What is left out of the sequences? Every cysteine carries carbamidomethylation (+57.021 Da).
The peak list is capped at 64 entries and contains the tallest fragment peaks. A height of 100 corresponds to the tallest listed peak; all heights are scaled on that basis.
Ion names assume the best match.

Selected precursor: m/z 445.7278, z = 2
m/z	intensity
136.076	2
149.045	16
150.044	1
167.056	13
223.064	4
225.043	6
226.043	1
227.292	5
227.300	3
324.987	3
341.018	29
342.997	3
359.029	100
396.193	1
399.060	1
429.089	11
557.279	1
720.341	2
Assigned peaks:
y6	720.341
imm(Y)	136.076
y7(2+)	396.193
y5	557.279
Candidate: VAYSHTGR
Confidence: fairly confident
Formula: C38H59N13O12 | Explained intensity: 3% | Bonds covered: 3 of 7 | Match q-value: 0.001 | Organism: Homo sapiens | Neutral mass: 889.441 Da | Termini: one end was not made by the enzyme

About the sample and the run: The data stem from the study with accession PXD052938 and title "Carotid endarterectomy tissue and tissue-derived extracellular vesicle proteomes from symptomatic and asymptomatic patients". Sample: Homo sapiens. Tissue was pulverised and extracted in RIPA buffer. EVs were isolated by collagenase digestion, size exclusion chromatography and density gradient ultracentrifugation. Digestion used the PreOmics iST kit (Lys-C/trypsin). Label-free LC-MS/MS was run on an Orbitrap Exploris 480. Digest: trypsin. Instrument: Orbitrap Exploris 480, HCD.